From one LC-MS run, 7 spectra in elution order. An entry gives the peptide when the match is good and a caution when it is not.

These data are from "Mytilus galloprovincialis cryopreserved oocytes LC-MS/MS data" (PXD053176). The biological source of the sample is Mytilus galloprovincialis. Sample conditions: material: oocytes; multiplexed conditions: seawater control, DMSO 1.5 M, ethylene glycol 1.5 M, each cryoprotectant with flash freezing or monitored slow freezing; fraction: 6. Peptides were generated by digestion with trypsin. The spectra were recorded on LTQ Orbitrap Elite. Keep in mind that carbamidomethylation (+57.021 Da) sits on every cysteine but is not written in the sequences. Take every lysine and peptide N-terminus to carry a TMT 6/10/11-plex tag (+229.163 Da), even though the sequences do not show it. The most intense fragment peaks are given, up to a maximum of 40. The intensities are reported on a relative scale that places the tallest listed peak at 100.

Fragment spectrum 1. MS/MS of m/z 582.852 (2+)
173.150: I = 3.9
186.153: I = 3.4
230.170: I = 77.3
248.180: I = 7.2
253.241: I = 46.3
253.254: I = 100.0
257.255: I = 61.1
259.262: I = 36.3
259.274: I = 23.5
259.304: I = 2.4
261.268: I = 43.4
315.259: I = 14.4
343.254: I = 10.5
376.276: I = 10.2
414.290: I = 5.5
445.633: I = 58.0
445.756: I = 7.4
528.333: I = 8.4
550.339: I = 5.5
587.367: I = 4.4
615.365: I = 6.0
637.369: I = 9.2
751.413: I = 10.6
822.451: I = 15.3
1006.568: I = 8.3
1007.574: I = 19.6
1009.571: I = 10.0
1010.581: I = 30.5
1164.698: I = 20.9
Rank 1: LANSSSK
How sure: probable
Competing matches: nothing close
PTMs: only the fixed ones | Chemical formula: C44[13C]8H91N11[15N]2O16 | Bonds covered: 5 of 6 | Precursor neutral mass: 1163.689 Da | Order taken from the database: none
Interpreted peaks: 230.170 intact tag | 1164.698 precursor | 822.451 y6 | 315.259 a1 | 751.413 y5 | 343.254 b1 | 376.276 y1 | 637.369 y4 | 528.333 b3 | 615.365 b4 | 414.290 b2 | 550.339 y3 | 587.367 a4

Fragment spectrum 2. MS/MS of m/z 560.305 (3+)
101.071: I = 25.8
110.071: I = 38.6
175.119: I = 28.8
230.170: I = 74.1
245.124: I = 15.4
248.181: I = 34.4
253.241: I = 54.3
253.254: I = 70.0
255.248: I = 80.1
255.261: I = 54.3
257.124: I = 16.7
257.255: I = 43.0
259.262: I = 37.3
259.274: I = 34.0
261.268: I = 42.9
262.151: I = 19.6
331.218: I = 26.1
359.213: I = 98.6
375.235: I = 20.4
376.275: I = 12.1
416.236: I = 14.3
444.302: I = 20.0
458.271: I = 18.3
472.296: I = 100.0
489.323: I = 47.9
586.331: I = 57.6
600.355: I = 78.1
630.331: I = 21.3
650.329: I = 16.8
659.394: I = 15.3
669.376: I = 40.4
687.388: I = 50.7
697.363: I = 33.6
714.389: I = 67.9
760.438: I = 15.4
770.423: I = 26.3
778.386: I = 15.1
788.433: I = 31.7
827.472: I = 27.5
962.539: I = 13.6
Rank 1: EIQSTLQQM(ox)ISR
How sure: secure
Competing matches: nothing close
PTMs: oxidation on M9 | Chemical formula: C67[13C]4H124N19[15N]O24S | Bonds covered: 10 of 11 | Precursor neutral mass: 1677.893 Da | Order taken from the database: Q8-M9
Interpreted peaks: 472.296 b2 | 359.213 b1 | 600.355 b3 | 230.170 intact tag | 714.389 y6-CH4SO | 586.331 y5-CH4SO | 687.388 b4 | 669.376 b4-H2O | 788.433 b5 | 175.119 y1 | 827.472 y7-CH4SO | 770.423 b5-H2O | 331.218 a1 | 101.071 imm. Q | 375.235 y3 | 444.302 a2 | 262.151 y2 | 458.271 y4-CH4SO | 650.329 y5 | 245.124 y2-NH3 | 760.438 a5 | 659.394 a4 | 778.386 y6

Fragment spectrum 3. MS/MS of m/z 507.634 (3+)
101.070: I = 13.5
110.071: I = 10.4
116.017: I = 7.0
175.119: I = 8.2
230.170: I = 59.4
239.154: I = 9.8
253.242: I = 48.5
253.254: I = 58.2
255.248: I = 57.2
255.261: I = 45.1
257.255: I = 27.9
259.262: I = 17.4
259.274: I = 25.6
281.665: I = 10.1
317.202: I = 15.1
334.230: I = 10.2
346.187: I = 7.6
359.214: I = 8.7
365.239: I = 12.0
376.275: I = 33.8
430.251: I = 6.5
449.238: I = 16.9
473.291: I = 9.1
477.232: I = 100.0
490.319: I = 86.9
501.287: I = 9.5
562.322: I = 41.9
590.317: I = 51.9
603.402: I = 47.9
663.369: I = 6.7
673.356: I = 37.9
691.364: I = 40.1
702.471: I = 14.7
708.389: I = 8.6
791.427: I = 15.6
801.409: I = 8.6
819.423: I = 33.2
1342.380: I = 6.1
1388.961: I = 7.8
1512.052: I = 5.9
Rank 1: SCITQVINK
How sure: secure
Competing matches: nothing close
PTMs: only the fixed ones | Chemical formula: C60[13C]8H119N15[15N]2O19S | Bonds covered: 8 of 8 | Precursor neutral mass: 1519.880 Da | Order taken from the database: none
Interpreted peaks: 477.232 b2 | 490.319 y2 | 230.170 intact tag | 590.317 b3 | 603.402 y3 | 562.322 a3 | 691.364 b4 | 673.356 b4-H2O | 376.275 y1 | 819.423 b5 | 449.238 a2 | 791.427 a5 | 317.202 b1 | 702.471 y4 | 101.070 imm. Q | 473.291 y2-NH3 | 801.409 b5-H2O | 663.369 a4

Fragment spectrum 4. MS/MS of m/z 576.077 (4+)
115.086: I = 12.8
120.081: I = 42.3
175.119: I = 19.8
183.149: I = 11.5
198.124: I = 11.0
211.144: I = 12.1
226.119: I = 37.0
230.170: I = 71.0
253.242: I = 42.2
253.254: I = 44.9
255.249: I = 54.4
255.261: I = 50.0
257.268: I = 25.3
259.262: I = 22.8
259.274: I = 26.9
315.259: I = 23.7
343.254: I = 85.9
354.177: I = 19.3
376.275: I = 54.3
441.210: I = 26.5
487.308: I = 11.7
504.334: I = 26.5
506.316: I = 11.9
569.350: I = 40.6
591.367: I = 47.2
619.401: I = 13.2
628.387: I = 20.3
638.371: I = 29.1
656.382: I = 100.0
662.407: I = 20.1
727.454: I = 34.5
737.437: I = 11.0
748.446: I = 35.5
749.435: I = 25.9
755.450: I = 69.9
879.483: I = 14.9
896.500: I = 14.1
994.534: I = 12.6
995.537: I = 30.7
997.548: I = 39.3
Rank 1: LPESVPQQSPLFSASQK
How sure: secure
Competing matches: nothing close
PTMs: only the fixed ones | Chemical formula: C98[13C]8H171N23[15N]2O31 | Bonds covered: 10 of 16 | Precursor neutral mass: 2300.279 Da | Order taken from the database: P2-E3, P6-L11
Interpreted peaks: 656.382 b4 | 343.254 b1 | 230.170 intact tag | 755.450 b5 | 376.275 y1 | 591.367 y3 | 120.081 imm. F | 569.350 b3 | 226.119 int PQ | 727.454 a5 | 638.371 b4-H2O | 441.210 int PQQS | 504.334 y2 | 749.435 y5 | 315.259 a1 | 628.387 a4 | 662.407 y4 | 354.177 int PQQ | 879.483 y6-NH3 | 896.500 y6 | 211.144 int PL | 487.308 y2-NH3 | 183.149 int PL-CO | 737.437 b5-H2O | 198.124 int PQ-CO

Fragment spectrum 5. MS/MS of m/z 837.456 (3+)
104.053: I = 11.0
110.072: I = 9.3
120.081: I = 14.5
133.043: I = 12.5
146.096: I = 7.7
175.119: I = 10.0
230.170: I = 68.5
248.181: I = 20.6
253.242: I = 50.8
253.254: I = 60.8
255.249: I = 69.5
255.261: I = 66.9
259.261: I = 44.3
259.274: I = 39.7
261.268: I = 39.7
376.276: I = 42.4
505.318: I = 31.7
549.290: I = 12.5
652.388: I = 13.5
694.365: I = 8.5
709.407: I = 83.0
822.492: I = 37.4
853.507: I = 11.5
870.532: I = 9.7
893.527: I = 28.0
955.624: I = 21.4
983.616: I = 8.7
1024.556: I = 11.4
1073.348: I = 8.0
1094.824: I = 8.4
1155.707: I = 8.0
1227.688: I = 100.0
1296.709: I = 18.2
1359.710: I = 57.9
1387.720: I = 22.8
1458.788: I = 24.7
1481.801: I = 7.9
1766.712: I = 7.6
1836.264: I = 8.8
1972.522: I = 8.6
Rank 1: RLVQSGIEDCVMALGFEK
How sure: secure
Competing matches: nothing close
PTMs: only the fixed ones | Chemical formula: C104[13C]8H186N26[15N]2O32S2 | Bonds covered: 10 of 17 | Precursor neutral mass: 2509.346 Da | Order taken from the database: R1-G6, E8-D9, V11-M12
Interpreted peaks: 1227.688 b9 | 709.407 y4 | 230.170 intact tag | 376.276 y1 | 822.492 y5 | 505.318 y2 | 893.527 y6 | 1387.720 b10 | 955.624 a7 | 120.081 imm. F | 652.388 y3 | 133.043 imm. C(cam) | 853.507 b6-NH3 | 104.053 imm. M | 870.532 b6 | 983.616 b7 | 694.365 b10(2+)

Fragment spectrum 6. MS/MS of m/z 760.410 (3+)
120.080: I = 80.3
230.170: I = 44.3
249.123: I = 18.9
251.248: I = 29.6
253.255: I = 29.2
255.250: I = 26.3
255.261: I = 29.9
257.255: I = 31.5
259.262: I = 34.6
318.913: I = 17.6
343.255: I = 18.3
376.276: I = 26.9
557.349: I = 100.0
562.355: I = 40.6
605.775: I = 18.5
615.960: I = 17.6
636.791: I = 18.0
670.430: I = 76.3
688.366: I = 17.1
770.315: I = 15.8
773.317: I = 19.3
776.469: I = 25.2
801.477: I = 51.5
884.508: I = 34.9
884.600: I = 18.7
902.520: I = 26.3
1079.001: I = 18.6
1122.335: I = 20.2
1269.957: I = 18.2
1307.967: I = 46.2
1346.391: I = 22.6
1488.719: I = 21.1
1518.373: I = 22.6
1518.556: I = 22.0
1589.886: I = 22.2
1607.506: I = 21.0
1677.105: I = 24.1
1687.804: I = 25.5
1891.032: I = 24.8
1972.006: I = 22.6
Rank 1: LVDLMTFENPDGGVWK
How sure: probable
Competing matches: nothing close
PTMs: only the fixed ones | Chemical formula: C99[13C]8H165N21[15N]2O29S | Bonds covered: 7 of 15 | Precursor neutral mass: 2278.208 Da | Order taken from the database: V2-D3, F7-V14
Interpreted peaks: 557.349 b3 | 120.080 imm. F | 670.430 b4 | 801.477 b5 | 230.170 intact tag | 562.355 y2 | 884.508 b6-H2O | 376.276 y1 | 902.520 b6 | 343.255 b1

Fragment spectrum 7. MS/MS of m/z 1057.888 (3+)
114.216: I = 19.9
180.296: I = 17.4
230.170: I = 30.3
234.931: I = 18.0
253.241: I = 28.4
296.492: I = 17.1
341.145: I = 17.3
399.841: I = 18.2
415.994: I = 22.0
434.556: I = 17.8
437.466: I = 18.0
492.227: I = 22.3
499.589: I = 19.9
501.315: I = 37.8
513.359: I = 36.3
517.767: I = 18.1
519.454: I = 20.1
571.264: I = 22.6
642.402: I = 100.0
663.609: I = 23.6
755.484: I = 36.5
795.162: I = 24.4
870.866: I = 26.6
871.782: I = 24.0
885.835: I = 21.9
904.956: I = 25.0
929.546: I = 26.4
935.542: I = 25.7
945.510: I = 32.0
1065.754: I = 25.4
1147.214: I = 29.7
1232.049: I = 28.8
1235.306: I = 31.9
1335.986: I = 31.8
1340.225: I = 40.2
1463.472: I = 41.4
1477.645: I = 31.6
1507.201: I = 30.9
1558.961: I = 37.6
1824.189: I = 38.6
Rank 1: ALVELATTLGQMPDQNVTDIESDNVLR
How sure: uncertain
Competing matches: nothing close
Precursor neutral mass: 3170.642 Da
Interpreted peaks: 642.402 b4 | 501.315 y4 | 755.484 b5 | 513.359 b3 | 230.170 intact tag | 341.145 int PDQ